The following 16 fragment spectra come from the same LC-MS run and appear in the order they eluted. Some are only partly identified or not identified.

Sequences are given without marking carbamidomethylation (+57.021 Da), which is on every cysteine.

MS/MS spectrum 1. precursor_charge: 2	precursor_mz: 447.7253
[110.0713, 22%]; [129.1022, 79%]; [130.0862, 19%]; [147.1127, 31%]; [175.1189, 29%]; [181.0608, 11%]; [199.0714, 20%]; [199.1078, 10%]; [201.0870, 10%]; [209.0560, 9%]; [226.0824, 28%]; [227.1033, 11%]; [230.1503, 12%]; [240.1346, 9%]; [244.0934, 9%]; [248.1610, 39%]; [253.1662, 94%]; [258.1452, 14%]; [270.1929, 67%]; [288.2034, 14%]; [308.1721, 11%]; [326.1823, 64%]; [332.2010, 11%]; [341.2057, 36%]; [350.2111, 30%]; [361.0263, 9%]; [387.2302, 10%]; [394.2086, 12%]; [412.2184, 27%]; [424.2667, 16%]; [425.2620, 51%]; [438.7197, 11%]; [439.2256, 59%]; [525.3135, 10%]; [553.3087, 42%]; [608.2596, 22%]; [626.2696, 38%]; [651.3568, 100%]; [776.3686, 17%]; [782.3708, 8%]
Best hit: ENPEHLR [85%]; something unlisted [15%]
PTMs: none
Monoisotopic mass: 893.4355 Da
Measured neutral mass: 893.436 Da
Assigned peaks:
mz,ion
651.3568,y5+
270.1929,y2-H2O+
326.1823,y5++
425.2620,y3+
175.1189,y1+
226.0824,b2-H2O+
110.0713,immonium H
288.2034,y2+
438.7197,precursor-H2O++
244.0934,b2+

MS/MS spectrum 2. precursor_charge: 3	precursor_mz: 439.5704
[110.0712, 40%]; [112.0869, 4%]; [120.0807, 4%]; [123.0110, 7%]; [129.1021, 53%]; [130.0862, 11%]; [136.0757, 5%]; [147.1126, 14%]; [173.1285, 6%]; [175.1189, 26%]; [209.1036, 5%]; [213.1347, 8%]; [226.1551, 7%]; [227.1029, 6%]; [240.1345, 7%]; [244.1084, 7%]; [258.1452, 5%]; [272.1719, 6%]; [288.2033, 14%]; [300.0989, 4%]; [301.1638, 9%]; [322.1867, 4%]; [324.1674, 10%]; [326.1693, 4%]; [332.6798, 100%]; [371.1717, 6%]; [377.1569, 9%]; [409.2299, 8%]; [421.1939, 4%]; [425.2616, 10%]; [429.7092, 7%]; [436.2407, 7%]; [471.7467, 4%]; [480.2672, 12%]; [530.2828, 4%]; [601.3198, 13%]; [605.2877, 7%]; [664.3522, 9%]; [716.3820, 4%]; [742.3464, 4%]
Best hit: KEHALHPEVEK [90%]
PTMs: none
Monoisotopic mass: 1315.6884 Da
Measured neutral mass: 1315.689 Da
Assigned peaks:
mz,ion
129.1021,y1-H2O+
110.0712,immonium H
147.1126,y1+
601.3198,y5+
130.0862,y1-NH3+
301.1638,y5++
240.1345,b2-H2O+
258.1452,b2+
326.1693,internal PEV
322.1867,internal HAL
530.2828,y9++
716.3820,b6+
471.7467,b8++

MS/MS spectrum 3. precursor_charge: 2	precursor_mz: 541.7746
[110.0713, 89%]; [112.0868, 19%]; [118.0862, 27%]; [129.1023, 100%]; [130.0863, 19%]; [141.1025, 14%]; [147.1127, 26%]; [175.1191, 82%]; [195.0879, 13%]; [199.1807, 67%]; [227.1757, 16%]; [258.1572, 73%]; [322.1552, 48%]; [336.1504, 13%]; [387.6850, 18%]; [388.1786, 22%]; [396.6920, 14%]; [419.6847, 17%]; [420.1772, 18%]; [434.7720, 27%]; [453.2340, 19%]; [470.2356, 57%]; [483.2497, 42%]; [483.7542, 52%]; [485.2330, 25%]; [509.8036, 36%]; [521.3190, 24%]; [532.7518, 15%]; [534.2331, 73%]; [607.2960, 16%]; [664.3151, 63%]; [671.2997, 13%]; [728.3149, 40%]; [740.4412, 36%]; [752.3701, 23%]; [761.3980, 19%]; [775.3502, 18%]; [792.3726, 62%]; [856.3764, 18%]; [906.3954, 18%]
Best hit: ILQGHPDM(+15.99)R [99%]
PTMs: oxidation on M8
Monoisotopic mass: 1081.5339 Da
Measured neutral mass: 1081.535 Da
Assigned peaks:
mz,ion
110.0713,immonium H
175.1191,y1+
258.1572,y2-CH4SO+
534.2331,y4+
199.1807,a2+
664.3151,y6-CH4SO+
792.3726,y7-CH4SO+
470.2356,y4-CH4SO+
322.1552,y2+
728.3149,y6+
485.2330,y8++
112.0868,immonium R-NH3
761.3980,b7+
453.2340,y8-CH4SO++
856.3764,y7+
420.1772,y7-NH3++
419.6847,y7-H2O++
607.2960,y5-CH4SO+
227.1757,b2+
671.2997,y5+
336.1504,y5++

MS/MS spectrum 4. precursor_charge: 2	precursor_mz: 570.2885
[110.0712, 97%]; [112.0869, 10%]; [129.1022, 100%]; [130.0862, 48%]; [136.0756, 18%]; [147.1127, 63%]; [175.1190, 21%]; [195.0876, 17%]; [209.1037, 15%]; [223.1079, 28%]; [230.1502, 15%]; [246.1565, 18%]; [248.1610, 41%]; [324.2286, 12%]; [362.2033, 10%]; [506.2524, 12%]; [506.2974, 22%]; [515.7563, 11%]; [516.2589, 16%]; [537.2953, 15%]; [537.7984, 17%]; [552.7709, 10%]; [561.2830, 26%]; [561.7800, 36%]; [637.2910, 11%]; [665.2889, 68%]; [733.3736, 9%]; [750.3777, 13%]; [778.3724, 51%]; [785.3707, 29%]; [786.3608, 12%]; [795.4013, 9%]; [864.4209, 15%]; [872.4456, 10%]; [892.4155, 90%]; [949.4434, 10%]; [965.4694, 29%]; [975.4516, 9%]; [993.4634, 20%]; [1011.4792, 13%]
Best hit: SYREELNTK [99%]
PTMs: none
Monoisotopic mass: 1138.5619 Da
Measured neutral mass: 1138.562 Da
Assigned peaks:
mz,ion
129.1022,y1-H2O+
892.4155,b7+
665.2889,b5+
147.1127,y1+
778.3724,b6+
130.0862,y1-NH3+
248.1610,y2+
561.7800,precursor-NH3++
965.4694,a8+
223.1079,a2+
561.2830,precursor-H2O++
993.4634,b8+
136.0756,immonium Y
864.4209,a7+
230.1502,y2-H2O+
750.3777,a6+
637.2910,a5+
872.4456,y7-NH3+
362.2033,y3+
112.0869,immonium R-NH3
975.4516,b8-H2O+
733.3736,y6+

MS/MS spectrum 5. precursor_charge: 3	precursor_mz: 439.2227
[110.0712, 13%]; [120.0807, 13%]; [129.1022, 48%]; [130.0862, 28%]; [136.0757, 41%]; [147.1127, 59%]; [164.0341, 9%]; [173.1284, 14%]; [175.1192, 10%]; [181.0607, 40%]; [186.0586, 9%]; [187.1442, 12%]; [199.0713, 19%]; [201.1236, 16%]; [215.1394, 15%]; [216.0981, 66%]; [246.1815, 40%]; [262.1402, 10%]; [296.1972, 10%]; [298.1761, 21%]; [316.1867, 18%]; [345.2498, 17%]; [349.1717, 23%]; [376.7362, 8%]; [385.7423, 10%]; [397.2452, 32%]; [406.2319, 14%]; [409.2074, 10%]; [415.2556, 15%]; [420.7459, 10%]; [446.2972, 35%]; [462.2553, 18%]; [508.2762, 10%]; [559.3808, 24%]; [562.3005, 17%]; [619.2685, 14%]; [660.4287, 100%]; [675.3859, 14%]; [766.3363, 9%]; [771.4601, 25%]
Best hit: KVGYNEYISDK [99%]
PTMs: none
Monoisotopic mass: 1314.6456 Da
Measured neutral mass: 1314.646 Da
Assigned peaks:
mz,ion
147.1127,y1+
129.1022,y1-H2O+
136.0757,immonium Y
130.0862,y1-NH3+
349.1717,y3+
462.2553,y4+
562.3005,b5+
262.1402,y2+

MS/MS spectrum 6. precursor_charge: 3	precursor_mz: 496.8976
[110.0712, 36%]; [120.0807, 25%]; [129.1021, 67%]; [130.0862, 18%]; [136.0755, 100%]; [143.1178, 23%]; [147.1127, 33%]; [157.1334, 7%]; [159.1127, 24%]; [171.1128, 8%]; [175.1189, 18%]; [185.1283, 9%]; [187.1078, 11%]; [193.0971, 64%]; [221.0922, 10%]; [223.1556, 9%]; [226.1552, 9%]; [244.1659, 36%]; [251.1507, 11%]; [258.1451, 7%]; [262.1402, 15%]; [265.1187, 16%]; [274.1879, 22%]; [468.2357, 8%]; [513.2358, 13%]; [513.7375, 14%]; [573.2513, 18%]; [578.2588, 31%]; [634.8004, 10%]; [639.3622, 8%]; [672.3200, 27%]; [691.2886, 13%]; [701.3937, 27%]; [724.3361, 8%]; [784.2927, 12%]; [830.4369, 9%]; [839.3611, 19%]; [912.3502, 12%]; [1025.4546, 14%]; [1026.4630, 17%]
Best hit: GYICEDHELQPK [85%]; something unlisted [15%]
PTMs: only the fixed ones
Monoisotopic mass: 1487.6715 Da
Measured neutral mass: 1487.671 Da
Assigned peaks:
mz,ion
136.0755,immonium Y
129.1021,y1-H2O+
193.0971,a2+
110.0712,immonium H
244.1659,y2+
147.1127,y1+
578.2588,y9++
130.0862,y1-NH3+
221.0922,b2+
634.8004,y10++
226.1552,y2-H2O+
Likely co-fragmented peptide: KEDAEVLAVSVDSEHSHK, charge 4, m/z 495.75; its peaks: b2+ 258.1451, b5+ 573.2513, b6+ 672.3200, y6+ 724.3361, y7+ 839.3611

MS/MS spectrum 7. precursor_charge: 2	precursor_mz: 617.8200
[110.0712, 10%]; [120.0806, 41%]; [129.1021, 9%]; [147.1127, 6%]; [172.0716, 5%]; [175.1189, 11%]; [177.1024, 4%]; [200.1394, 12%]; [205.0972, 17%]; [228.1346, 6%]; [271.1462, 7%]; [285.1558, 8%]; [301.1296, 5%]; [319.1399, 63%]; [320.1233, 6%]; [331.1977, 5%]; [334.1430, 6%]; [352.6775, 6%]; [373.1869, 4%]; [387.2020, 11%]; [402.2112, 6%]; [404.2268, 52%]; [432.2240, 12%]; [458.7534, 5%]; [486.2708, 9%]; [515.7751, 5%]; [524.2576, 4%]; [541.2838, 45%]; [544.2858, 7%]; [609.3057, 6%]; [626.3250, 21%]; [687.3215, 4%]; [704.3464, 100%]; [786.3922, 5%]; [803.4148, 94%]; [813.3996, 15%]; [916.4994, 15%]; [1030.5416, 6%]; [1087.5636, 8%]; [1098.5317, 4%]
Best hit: FGNIVYHGATR [99%]
PTMs: none
Monoisotopic mass: 1233.6255 Da
Measured neutral mass: 1233.625 Da
Assigned peaks:
mz,ion
704.3464,y6+
803.4148,y7+
319.1399,b3+
404.2268,y4+
541.2838,y5+
120.0806,immonium F
205.0972,b2+
813.3996,b7-H2O+
916.4994,y8+
432.2240,b4+
200.1394,internal NI-CO
175.1189,y1+
387.2020,y4-NH3+
110.0712,immonium H
1087.5636,y10+
285.1558,internal GNI
271.1462,y5++
544.2858,y10++
402.2112,y7++
609.3057,precursor-NH3++
1030.5416,y9+
352.6775,y6++
228.1346,internal NI
172.0716,internal GN
458.7534,y8++
786.3922,y7-NH3+
515.7751,y9++
301.1296,b3-H2O+
177.1024,a2+
524.2576,y5-NH3+
687.3215,y6-NH3+

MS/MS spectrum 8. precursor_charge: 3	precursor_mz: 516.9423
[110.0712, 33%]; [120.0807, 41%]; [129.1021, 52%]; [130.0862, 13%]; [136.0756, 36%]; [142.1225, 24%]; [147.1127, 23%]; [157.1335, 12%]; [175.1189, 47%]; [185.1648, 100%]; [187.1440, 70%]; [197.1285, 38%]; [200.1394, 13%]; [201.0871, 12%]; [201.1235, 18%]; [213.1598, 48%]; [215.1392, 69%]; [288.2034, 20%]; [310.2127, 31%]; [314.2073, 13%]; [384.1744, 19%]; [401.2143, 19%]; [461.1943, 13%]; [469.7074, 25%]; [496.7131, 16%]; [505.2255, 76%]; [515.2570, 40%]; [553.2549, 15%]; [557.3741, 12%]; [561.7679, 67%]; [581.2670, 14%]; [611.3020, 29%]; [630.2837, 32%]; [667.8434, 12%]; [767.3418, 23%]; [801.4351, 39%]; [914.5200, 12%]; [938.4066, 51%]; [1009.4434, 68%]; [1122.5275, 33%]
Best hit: LTLVIAGNHDNPER [99%]
PTMs: none
Monoisotopic mass: 1547.8056 Da
Measured neutral mass: 1547.805 Da
Assigned peaks:
mz,ion
185.1648,internal LV-CO
505.2255,y9++
187.1440,a2+
215.1392,b2+
1009.4434,y9+
561.7679,y10++
938.4066,y8+
213.1598,internal LV
175.1189,y1+
515.2570,y4+
197.1285,b2-H2O+
110.0712,immonium H
1122.5275,y10+
630.2837,y5+
310.2127,b3-H2O+
611.3020,y11++
469.7074,y8++
767.3418,y6+
384.1744,y6++
401.2143,y3+
496.7131,y9-NH3++
553.2549,y10-NH3++
314.2073,internal TLV
461.1943,y8-NH3++
667.8434,y12++

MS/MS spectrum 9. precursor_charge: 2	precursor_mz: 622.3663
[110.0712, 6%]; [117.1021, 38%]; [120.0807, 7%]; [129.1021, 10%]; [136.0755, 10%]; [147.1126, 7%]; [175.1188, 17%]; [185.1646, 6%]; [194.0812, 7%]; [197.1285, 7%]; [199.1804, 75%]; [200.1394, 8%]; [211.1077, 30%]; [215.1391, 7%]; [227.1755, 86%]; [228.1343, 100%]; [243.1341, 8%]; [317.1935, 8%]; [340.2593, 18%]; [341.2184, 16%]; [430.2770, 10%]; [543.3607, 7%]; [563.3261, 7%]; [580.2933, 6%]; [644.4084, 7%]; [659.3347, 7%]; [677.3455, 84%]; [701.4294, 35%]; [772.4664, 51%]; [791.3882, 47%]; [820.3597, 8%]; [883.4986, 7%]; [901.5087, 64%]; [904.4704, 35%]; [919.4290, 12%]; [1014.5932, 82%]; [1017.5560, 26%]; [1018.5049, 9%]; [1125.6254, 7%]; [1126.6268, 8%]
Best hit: LLIINPGSTSTK [99%]
PTMs: none
Monoisotopic mass: 1242.7184 Da
Measured neutral mass: 1242.718 Da
Assigned peaks:
mz,ion
227.1755,b2+
677.3455,y7+
199.1804,a2+
791.3882,y8+
904.4704,y9+
1017.5560,y10+
340.2593,b3+
129.1021,y1-H2O+
659.3347,y7-H2O+
147.1126,y1+
580.2933,y6+
Likely co-fragmented peptide: VQIEAGTIIAAR, charge 2, m/z 621.36; its peaks: y1+ 175.1188, b2+ 228.1343, y3+ 317.1935, b3+ 341.2184, y4+ 430.2770, y5+ 543.3607, y6+ 644.4084, y7+ 701.4294, y8+ 772.4664, y9+ 901.5087, y10+ 1014.5932

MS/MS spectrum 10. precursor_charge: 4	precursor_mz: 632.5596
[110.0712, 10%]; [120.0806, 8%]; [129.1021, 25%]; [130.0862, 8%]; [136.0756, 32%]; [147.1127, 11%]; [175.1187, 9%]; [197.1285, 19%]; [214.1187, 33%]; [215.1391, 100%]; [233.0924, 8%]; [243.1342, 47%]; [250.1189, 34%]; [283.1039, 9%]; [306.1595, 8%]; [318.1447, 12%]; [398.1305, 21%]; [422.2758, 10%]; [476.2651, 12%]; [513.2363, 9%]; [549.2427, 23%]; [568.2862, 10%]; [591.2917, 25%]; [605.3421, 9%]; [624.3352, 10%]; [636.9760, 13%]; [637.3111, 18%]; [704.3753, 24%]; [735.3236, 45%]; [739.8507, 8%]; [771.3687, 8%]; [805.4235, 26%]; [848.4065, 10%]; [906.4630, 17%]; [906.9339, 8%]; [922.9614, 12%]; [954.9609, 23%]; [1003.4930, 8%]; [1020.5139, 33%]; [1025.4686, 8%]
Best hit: EIVNYPGYIHTSGPDLM(+15.99)SDFKK [90%]
PTMs: oxidation on M17
Monoisotopic mass: 2526.2101 Da
Measured neutral mass: 2526.209 Da
Assigned peaks:
mz,ion
215.1391,a2+
243.1342,b2+
136.0756,immonium Y
129.1021,y1-H2O+
954.9609,y17++
637.3111,y17+++ 13C
636.9760,y17+++
922.9614,y17-CH4SO++
318.1447,internal YPG
147.1127,y1+
110.0712,immonium H
624.3352,y5+
568.2862,internal PGYIH
422.2758,y3+
771.3687,y6+
130.0862,y1-NH3+
120.0806,immonium F
739.8507,y13++
Likely co-fragmented peptide: LENTTIDMLGR, charge 2, m/z 631.82; its peaks: y1+ 175.1187, y4+ 476.2651, y5+ 591.2917, y6+ 704.3753, y7+ 805.4235, y9+ 1020.5139

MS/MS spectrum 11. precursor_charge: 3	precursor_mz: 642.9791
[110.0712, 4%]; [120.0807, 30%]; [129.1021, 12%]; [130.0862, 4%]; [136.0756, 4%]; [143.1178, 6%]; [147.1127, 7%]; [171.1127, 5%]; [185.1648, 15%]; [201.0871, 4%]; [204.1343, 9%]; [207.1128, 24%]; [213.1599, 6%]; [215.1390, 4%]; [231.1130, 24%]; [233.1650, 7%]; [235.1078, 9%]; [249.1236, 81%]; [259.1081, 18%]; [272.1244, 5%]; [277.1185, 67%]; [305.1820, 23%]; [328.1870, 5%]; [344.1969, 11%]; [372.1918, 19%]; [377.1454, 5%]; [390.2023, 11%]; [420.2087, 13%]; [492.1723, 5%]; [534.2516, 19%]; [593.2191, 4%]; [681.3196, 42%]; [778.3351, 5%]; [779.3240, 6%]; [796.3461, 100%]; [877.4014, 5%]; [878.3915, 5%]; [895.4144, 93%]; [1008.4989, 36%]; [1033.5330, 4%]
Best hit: SFAEALQM(+15.99)GTEVYHSLK [60%]; something unlisted [40%]
Measured neutral mass: 1925.915 Da
Assigned peaks:
mz,ion
120.0807,immonium F
207.1128,a2+
129.1021,y1-H2O+
235.1078,b2+
147.1127,y1+
136.0756,immonium Y
1033.5330,y9+
110.0712,immonium H
130.0862,y1-NH3+
Likely co-fragmented peptide: EFIVDFNDTGK, charge 2, m/z 642.81; its peaks: y2+ 204.1343, b2+ 277.1185, y3+ 305.1820, b3+ 390.2023, y4+ 420.2087, y5+ 534.2516, y6+ 681.3196, y7+ 796.3461, y8+ 895.4144, y9+ 1008.4989

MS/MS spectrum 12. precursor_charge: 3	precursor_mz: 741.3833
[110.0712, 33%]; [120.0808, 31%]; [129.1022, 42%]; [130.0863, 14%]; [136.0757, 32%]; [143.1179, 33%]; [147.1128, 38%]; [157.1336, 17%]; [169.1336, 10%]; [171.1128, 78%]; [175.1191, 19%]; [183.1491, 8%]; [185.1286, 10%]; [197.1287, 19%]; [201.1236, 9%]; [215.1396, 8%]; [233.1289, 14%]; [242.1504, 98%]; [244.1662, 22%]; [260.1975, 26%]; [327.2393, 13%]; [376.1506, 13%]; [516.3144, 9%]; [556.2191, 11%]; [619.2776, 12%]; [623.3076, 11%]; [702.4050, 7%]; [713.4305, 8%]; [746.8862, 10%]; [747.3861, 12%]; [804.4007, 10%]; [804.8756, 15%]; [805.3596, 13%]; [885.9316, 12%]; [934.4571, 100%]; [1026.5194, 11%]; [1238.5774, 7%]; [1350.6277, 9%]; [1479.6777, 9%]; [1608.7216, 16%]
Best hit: VAALPYDVYNREEALEEIK [99%]
PTMs: none
Monoisotopic mass: 2221.1267 Da
Measured neutral mass: 2221.128 Da
Assigned peaks:
mz,ion
934.4571,y15++
242.1504,b3+
171.1128,b2+
129.1022,y1-H2O+
147.1128,y1+
143.1179,a2+
136.0757,immonium Y
260.1975,y2+
157.1336,internal AL-CO
130.0863,y1-NH3+
376.1506,internal PYD
885.9316,y14++
747.3861,y12++ 13C
1026.5194,y17++
185.1286,internal AL
804.4007,y13++
746.8862,y12++
702.4050,y6+

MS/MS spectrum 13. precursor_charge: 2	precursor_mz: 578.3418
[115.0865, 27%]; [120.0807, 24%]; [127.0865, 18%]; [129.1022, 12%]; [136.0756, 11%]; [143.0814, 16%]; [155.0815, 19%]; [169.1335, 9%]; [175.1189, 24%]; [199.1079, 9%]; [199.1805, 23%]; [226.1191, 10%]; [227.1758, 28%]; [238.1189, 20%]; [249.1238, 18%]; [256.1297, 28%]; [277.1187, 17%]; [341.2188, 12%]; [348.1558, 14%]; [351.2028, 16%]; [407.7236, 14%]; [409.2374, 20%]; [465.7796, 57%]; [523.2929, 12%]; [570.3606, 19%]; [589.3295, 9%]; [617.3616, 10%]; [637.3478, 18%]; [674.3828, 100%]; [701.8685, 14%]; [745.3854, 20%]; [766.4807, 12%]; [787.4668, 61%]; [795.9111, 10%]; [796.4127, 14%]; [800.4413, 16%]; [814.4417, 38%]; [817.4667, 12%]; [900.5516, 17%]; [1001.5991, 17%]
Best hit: GPTLIGIELSR [99%]
PTMs: none
Monoisotopic mass: 1154.6659 Da
Measured neutral mass: 1154.669 Da
Assigned peaks:
mz,ion
674.3828,y6+
787.4668,y7+
256.1297,b3+
175.1189,y1+
238.1189,b3-H2O+
155.0815,b2+
127.0865,a2+
900.5516,y8+
1001.5991,y9+
351.2028,b4-H2O+
617.3616,y5+

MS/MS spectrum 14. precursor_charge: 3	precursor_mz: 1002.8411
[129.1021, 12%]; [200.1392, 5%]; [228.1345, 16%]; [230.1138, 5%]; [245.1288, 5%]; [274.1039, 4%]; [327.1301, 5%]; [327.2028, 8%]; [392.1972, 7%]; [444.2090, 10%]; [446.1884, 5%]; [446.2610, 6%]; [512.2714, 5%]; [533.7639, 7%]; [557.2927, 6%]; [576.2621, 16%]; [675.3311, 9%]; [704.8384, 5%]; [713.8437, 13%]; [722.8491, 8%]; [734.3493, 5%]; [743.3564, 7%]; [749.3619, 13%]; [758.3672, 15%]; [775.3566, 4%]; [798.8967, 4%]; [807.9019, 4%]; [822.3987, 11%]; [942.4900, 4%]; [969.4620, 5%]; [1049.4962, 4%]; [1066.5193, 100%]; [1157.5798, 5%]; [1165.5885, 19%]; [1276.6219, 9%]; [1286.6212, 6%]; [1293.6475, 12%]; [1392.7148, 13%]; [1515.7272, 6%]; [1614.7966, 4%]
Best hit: GDTATGGSKPATLETGAVVQVPFFVNEGEK [99%]
PTMs: none
Monoisotopic mass: 3005.4982 Da
Measured neutral mass: 3005.501 Da
Assigned peaks:
mz,ion
1066.5193,y9+
1165.5885,y10+
576.2621,y5+
228.1345,internal VQ
758.3672,b17++
713.8437,b16-H2O++
749.3619,b17-H2O++
1392.7148,y12+
1293.6475,y11+
129.1021,y1-H2O+
822.3987,y7+
444.2090,y4-H2O+
1276.6219,y11-NH3+
675.3311,y6+
327.2028,internal VVQ
722.8491,b16++
533.7639,y9++
392.1972,internal PFF
1286.6212,b14+
1515.7272,b17+
446.1884,b5+
512.2714,internal PATLE
969.4620,y8+
734.3493,internal PFFVNE
1157.5798,b13+
245.1288,internal PF
200.1392,internal VQ-CO
327.1301,b4-H2O+
230.1138,internal ATG
775.3566,b9+
274.1039,b3+
807.9019,b18++
1049.4962,y9-NH3+
798.8967,b18-H2O++
1614.7966,b18+

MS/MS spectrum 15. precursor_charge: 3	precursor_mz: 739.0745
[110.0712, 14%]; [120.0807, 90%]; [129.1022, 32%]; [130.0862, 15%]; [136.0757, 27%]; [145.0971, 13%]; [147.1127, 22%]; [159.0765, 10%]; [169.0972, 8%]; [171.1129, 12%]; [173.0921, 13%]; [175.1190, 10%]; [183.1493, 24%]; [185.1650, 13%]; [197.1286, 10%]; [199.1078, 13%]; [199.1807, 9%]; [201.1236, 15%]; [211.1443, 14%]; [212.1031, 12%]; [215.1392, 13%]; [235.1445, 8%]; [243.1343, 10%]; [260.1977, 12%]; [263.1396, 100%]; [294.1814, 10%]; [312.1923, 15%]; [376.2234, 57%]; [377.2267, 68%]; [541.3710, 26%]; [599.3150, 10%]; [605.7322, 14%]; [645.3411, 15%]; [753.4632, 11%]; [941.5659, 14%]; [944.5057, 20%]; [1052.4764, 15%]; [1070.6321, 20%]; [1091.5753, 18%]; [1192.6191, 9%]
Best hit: SAGSSSLLSLELEGETIPAIIK [60%]; something unlisted [40%]
Measured neutral mass: 2214.202 Da
Assigned peaks:
mz,ion
129.1022,y1-H2O+
541.3710,y5+
147.1127,y1+
130.0862,y1-NH3+
941.5659,y9+
260.1977,y2+
159.0765,b2+

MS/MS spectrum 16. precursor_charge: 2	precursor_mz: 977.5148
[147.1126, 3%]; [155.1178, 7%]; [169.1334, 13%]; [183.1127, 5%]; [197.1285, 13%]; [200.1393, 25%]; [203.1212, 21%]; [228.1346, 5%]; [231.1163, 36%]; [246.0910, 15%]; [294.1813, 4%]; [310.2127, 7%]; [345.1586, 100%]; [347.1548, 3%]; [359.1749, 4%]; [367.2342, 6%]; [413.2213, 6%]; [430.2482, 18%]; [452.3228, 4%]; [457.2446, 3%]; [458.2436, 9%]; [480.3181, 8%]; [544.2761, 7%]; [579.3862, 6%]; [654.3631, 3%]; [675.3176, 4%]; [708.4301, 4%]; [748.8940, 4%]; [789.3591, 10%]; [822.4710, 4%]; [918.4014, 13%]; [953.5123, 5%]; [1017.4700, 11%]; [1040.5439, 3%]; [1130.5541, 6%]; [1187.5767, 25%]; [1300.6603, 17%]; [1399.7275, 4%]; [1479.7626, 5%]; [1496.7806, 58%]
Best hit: VMNIPVLGLVENMSYFK [99%]
PTMs: none
Monoisotopic mass: 1953.0104 Da
Measured neutral mass: 1953.015 Da
Assigned peaks:
mz,ion
345.1586,b3+
1496.7806,y13+
231.1163,b2+
1187.5767,y10+
200.1393,internal NI-CO
203.1212,a2+
430.2482,a4+
1300.6603,y11+
246.0910,internal MN
918.4014,y7+
197.1285,internal PV
169.1334,internal PV-CO
1017.4700,y8+
789.3591,y6+
458.2436,b4+
480.3181,internal PVLGL
310.2127,internal IPV
544.2761,y4+
579.3862,internal PVLGLV
1130.5541,y9+
367.2342,internal PVLG
228.1346,internal NI
1479.7626,b14-H2O+
294.1813,y2+
1399.7275,y12+
675.3176,y5+
748.8940,y13++
359.1749,internal MNI
457.2446,y3+
654.3631,b6+
147.1126,y1+

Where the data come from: The enzyme used for digestion was trypsin. The peptide ions were fragmented by HCD; the mass spectrometer was Orbitrap Exploris 480.